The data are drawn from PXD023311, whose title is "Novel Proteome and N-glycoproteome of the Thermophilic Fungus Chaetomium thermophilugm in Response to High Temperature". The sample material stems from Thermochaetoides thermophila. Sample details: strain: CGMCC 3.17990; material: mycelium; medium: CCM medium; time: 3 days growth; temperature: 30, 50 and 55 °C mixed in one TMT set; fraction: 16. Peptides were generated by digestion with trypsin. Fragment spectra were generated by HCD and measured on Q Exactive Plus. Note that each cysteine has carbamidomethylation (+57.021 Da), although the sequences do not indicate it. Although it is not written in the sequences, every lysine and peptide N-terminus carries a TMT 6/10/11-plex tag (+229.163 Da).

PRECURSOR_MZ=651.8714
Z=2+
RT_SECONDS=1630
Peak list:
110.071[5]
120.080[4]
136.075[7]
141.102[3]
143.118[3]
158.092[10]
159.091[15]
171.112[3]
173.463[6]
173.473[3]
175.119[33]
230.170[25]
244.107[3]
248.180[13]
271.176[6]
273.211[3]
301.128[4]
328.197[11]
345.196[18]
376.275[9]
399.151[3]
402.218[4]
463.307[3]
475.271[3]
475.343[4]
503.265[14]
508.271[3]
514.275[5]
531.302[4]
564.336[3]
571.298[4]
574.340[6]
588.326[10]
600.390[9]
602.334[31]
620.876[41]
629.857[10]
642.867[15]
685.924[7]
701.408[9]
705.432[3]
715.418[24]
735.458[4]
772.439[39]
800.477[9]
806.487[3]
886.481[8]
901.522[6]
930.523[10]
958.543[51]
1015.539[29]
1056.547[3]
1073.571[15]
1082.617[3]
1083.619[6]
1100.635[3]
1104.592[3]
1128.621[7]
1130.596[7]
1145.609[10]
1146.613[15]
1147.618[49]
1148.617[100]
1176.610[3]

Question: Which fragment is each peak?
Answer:
958.543	y9
772.439	b6
175.119	y1
602.334	b4
1015.539	b8
230.170	cleaved tag
715.418	b5
345.196	b1
159.091	imm(W)
642.867	precursor-H2O(2+)
503.265	b3
328.197	y3-NH3
588.326	y5
158.092	y1-NH3
701.408	y6
800.477	y7
1128.621	b9
271.176	y2-NH3
574.340	a4
901.522	y8
514.275	y4-NH3
402.218	b2
571.298	y5-NH3
531.302	y4
301.128	int(GWG)
143.118	int(LG-CO)
171.112	int(LG)
475.271	a3
244.107	int(GW)
1100.635	a9

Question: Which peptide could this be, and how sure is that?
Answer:
1. DGTVLGWGLR, secure, 99%

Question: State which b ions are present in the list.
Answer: b1, b2, b3, b4, b5, b6, b8 and b9.